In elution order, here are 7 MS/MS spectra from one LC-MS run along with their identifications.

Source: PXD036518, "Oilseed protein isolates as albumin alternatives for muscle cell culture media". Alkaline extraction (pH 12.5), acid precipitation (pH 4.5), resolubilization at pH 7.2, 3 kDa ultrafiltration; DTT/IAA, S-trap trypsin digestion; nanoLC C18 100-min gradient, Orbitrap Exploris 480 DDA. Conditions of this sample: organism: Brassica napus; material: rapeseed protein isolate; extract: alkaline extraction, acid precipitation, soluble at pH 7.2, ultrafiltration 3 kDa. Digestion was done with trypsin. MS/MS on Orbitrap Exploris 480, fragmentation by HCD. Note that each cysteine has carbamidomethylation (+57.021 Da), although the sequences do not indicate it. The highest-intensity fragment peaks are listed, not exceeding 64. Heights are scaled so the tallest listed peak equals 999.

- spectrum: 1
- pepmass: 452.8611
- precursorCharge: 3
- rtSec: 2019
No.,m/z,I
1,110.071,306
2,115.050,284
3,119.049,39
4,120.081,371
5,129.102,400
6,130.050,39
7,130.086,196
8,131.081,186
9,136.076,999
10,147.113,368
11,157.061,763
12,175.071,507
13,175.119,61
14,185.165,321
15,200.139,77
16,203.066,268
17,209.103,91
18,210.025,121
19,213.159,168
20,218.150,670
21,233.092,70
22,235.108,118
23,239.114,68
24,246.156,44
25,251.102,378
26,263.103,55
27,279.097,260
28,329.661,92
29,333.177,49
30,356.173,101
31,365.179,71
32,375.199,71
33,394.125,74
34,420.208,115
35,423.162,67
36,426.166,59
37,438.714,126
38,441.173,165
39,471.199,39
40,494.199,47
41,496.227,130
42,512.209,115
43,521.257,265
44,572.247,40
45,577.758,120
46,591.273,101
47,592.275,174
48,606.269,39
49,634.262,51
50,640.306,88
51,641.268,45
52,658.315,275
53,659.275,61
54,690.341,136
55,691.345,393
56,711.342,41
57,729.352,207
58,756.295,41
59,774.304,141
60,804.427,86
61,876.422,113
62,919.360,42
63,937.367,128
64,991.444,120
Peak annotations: 147.113 is y1+; 218.150 is y2+; 333.177 is y3+; 420.208 is y4+; 521.257 is y5+; 658.315 is y6+; 329.661 is y6++; 729.352 is y7+; 365.179 is y7++; 876.422 is y8+; 438.714 is y8++; 991.444 is y9+; 496.227 is y9++; 577.758 is y10++; 203.066 is b2+; 937.367 is b8+; 129.102 is y1-H2O+; 130.086 is y1-NH3+; 200.139 is y2-H2O+; 640.306 is y6-H2O+; 711.342 is y7-H2O+; 356.173 is y7-H2O++; 919.360 is b8-H2O+; 175.071 is a2+; 209.103 is int(AH); 235.108 is int(DF-CO); 239.114 is int(HT); 251.102 is int(DY-CO); 263.103 is int(DF); 279.097 is int(DY); 394.125 is int(DYD); 426.166 is int(YDF); 441.173 is int(HTSD); 471.199 is int(DFAH); 110.071 is imm(H); 120.081 is imm(F); 136.076 is imm(Y)
ID: SDYDFAHTSDAK
Confidence: 99%
Error: -1.1 ppm

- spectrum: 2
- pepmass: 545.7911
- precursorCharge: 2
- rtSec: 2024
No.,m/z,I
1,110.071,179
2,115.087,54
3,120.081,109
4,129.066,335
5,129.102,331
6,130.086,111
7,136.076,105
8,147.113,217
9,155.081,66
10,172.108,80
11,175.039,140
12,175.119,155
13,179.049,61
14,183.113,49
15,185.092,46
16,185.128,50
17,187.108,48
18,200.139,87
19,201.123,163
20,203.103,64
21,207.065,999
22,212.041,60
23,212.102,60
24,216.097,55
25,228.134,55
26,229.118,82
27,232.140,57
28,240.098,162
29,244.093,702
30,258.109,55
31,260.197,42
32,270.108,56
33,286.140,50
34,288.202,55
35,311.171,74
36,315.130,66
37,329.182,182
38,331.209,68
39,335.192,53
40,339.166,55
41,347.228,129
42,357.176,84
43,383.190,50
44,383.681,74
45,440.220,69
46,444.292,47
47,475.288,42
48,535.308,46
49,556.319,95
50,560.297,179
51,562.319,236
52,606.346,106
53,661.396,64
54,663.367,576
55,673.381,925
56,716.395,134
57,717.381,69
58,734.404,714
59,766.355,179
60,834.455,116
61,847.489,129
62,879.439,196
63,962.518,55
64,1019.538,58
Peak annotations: 147.113 is y1+; 260.197 is y2+; 347.228 is y3+; 475.288 is y4+; 562.319 is y5+; 663.367 is y6+; 734.404 is y7+; 847.489 is y8+; 962.518 is y9+; 1019.538 is y10+; 129.066 is b2+; 244.093 is b3+; 357.176 is b4+; 129.102 is y1-H2O+; 130.086 is y1-NH3+; 716.395 is y7-H2O+; 717.381 is y7-NH3+; 339.166 is b4-H2O+; 216.097 is a3+; 329.182 is a4+; 286.140 is int(GDL)
ID: AGDLATSQSLK
Confidence: 99%
Error: +1.0 ppm

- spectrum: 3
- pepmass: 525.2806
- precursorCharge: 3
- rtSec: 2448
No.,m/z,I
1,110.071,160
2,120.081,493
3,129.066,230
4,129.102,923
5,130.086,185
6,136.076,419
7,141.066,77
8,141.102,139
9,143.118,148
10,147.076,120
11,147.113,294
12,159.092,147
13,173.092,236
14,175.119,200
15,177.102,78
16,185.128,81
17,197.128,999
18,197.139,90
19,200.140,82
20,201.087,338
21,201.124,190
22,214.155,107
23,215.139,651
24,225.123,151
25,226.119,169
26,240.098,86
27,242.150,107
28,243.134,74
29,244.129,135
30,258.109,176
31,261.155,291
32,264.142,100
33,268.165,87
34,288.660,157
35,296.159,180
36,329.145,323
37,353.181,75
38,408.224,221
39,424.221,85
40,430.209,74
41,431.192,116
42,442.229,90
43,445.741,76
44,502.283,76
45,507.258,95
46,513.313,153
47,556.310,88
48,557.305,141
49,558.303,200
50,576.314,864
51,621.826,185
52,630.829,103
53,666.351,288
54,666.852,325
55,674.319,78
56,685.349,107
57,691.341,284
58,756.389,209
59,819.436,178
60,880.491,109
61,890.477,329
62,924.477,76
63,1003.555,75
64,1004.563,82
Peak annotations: 147.113 is y1+; 261.155 is y2+; 408.224 is y3+; 576.314 is y5+; 288.660 is y5++; 691.341 is y6+; 819.436 is y7+; 890.477 is y8+; 445.741 is y8++; 1003.555 is y9+; 502.283 is y9++; 630.829 is y11++; 666.351 is y12++; 243.134 is b2+; 129.102 is y1-H2O+; 130.086 is y1-NH3+; 244.129 is y2-NH3+; 674.319 is y6-NH3+; 557.305 is y10-H2O++; 621.826 is y11-H2O++; 225.123 is b2-H2O+; 296.159 is b3-H2O+; 215.139 is a2+; 173.092 is int(AE-CO); 185.128 is int(LA); 200.140 is int(AK); 201.087 is int(AE); 214.155 is int(QI-CO); 240.098 is int(EQ-H2O); 242.150 is int(QI); 258.109 is int(EQ); 329.145 is int(AEQ); 430.209 is int(PAFN); 431.192 is int(DPAF); 442.229 is int(LAEQ); 120.081 is imm(F); 666.852 is y12++ iso1; 1004.563 is y9+ iso1
ID: ELAEQIAKDPAFNK
Confidence: 98%
Error: +3.3 ppm

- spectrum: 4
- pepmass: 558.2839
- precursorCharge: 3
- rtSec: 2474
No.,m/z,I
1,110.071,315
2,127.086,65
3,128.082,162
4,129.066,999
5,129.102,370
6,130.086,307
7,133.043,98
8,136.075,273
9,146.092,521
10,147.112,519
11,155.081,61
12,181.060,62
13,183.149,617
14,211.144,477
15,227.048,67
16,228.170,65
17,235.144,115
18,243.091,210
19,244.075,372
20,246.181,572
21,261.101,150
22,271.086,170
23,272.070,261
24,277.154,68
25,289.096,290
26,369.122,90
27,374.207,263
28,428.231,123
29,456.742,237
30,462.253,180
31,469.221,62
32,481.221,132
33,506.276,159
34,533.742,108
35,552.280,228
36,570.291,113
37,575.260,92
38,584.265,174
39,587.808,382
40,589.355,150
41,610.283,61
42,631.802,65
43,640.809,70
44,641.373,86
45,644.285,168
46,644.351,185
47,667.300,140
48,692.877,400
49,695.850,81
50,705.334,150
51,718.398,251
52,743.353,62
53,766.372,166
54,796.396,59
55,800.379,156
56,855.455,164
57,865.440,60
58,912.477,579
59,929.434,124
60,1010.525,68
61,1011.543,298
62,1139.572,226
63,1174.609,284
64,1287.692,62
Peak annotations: 147.112 is y1+; 246.181 is y2+; 589.355 is y5+; 718.398 is y6+; 855.455 is y7+; 428.231 is y7++; 912.477 is y8+; 456.742 is y8++; 1011.543 is y9+; 506.276 is y9++; 1174.609 is y10+; 587.808 is y10++; 1287.692 is y11+; 644.351 is y11++; 692.877 is y12++; 462.253 is y12+++; 289.096 is b2+; 129.102 is y1-H2O+; 130.086 is y1-NH3+; 228.170 is y2-H2O+; 271.086 is b2-H2O+; 272.070 is b2-NH3+; 369.122 is b3-NH3+; 481.221 is b4-H2O+; 644.285 is b5-H2O+; 743.353 is b6-H2O+; 800.379 is b7-H2O+; 469.221 is b8-H2O++; 533.742 is b9-H2O++; 584.265 is b10-H2O++; 640.809 is b11-H2O++; 705.334 is b12-H2O++; 261.101 is a2+; 552.280 is precursor-H2O+++; 183.149 is int(PL-CO); 211.144 is int(PL); 277.154 is int(LY); 374.207 is int(PLY); 110.071 is imm(H); 133.043 is imm(C(cam)); 136.075 is imm(Y)
ID: QCPLYVGHETLEVK
Confidence: 99%
Error: +0.5 ppm

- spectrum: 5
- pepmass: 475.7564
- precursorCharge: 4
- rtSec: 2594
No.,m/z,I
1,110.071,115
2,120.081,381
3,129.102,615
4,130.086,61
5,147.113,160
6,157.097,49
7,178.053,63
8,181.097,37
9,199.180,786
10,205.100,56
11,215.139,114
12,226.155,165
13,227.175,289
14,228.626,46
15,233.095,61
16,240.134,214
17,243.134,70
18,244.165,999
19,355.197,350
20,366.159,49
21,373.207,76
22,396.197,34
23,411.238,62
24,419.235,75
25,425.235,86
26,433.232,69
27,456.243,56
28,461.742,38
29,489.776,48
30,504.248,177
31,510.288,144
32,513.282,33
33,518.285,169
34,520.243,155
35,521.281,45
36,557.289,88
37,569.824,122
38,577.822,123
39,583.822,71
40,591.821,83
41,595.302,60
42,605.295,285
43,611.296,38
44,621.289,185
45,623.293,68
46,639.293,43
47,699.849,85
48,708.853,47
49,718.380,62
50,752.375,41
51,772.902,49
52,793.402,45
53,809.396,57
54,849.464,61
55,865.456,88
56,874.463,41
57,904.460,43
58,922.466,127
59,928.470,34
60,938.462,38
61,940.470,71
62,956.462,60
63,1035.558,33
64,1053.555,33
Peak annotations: 147.113 is y1+; 244.165 is y2+; 373.207 is y3+; 504.248 is y4+; 605.295 is y5+; 718.380 is y6+; 922.466 is y8+; 461.742 is y8++; 708.853 is y12++; 772.902 is y13++; 227.175 is b2+; 865.456 is b7+; 433.232 is b7++; 489.776 is b8++; 1035.558 is b9+; 518.285 is b9++; 591.821 is b10++; 129.102 is y1-H2O+; 130.086 is y1-NH3+; 226.155 is y2-H2O+; 355.197 is y3-H2O+; 904.460 is y8-H2O+; 699.849 is y12-H2O++; 199.180 is a2+; 205.100 is int(TM-CO); 215.139 is int(LT); 233.095 is int(TM); 243.134 is int(IE); 110.071 is imm(H); 120.081 is imm(F)
ID: IIEKPM[+15.9949]HIGFLTMEPK
Confidence: 98%
Error: -1.7 ppm

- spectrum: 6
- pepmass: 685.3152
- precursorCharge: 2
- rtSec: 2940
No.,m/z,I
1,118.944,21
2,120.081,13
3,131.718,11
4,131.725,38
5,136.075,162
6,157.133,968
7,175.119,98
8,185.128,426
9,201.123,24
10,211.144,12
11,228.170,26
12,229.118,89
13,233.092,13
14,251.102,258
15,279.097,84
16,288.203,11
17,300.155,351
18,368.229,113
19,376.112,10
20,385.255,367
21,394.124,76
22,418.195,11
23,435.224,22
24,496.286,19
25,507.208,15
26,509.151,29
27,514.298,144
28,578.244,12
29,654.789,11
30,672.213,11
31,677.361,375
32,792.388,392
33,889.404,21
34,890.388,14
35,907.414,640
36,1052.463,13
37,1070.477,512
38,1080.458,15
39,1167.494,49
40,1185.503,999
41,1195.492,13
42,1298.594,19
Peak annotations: 175.119 is y1+; 288.203 is y2+; 385.255 is y3+; 514.298 is y4+; 677.361 is y5+; 792.388 is y6+; 907.414 is y7+; 1070.477 is y8+; 1185.503 is y9+; 1298.594 is y10+; 185.128 is b2+; 300.155 is b3+; 578.244 is b5+; 368.229 is y3-NH3+; 496.286 is y4-H2O+; 889.404 is y7-H2O+; 890.388 is y7-NH3+; 1052.463 is y8-H2O+; 1167.494 is y9-H2O+; 157.133 is a2+; 201.123 is int(LD-CO); 211.144 is int(PL); 229.118 is int(LD); 251.102 is int(DY-CO); 279.097 is int(DY); 394.124 is int(DYD); 507.208 is int(LDYD); 509.151 is int(DYDD); 136.075 is imm(Y)
ID: ALDYDDYEPLR
Confidence: 99%
Error: -2.9 ppm

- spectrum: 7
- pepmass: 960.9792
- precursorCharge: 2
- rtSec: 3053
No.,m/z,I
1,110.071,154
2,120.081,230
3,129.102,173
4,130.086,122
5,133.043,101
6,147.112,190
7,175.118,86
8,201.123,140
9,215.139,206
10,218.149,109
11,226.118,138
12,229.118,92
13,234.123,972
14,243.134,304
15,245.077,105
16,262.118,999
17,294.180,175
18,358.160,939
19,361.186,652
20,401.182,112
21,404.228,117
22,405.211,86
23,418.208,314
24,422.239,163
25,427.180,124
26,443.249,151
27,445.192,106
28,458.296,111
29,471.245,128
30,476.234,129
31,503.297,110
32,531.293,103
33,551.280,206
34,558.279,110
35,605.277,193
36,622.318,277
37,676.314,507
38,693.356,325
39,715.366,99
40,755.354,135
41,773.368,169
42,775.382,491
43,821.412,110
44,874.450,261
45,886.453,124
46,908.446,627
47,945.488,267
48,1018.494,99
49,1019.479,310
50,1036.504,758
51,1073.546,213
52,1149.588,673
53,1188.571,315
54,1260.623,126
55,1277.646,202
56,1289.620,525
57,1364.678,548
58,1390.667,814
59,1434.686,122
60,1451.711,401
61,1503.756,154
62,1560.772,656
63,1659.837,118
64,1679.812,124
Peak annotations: 147.112 is y1+; 218.149 is y2+; 476.234 is y4+; 605.277 is y5+; 676.314 is y6+; 775.382 is y7+; 874.450 is y8+; 945.488 is y9+; 1073.546 is y10+; 1188.571 is y11+; 1289.620 is y12+; 1390.667 is y13+; 1503.756 is y14+; 1560.772 is y15+; 1659.837 is y16+; 262.118 is b2+; 361.186 is b3+; 418.208 is b4+; 531.293 is b5+; 129.102 is y1-H2O+; 130.086 is y1-NH3+; 201.123 is y2-NH3+; 821.412 is y16-H2O++; 401.182 is b4-NH3+; 234.123 is a2+; 503.297 is a5+; 215.139 is int(LT); 120.081 is imm(F)
ID: NFVGLTTDQAVVAEEEAK
Confidence: 99%
Error: -2.0 ppm | Protein: glutathione transferase (BnaCnng19060D, A0A078ILW4) | Taxon: Brassica napus
Apparently also in the isolation window: IEDLSSQLQSQAAEQFK (2+), giving 243.134 is b2+; 294.180 is y2+; 358.160 is b3+; 422.239 is y3+; 471.245 is b4+; 551.280 is y4+; 558.279 is b5+; 622.318 is y5+; 693.356 is y6+; 773.368 is b7+; 886.453 is b8+; 908.446 is y8+; 1036.504 is y9+; 1149.588 is y10+; 1277.646 is y11+; 1364.678 is y12+; 1451.711 is y13+; 1679.812 is y15+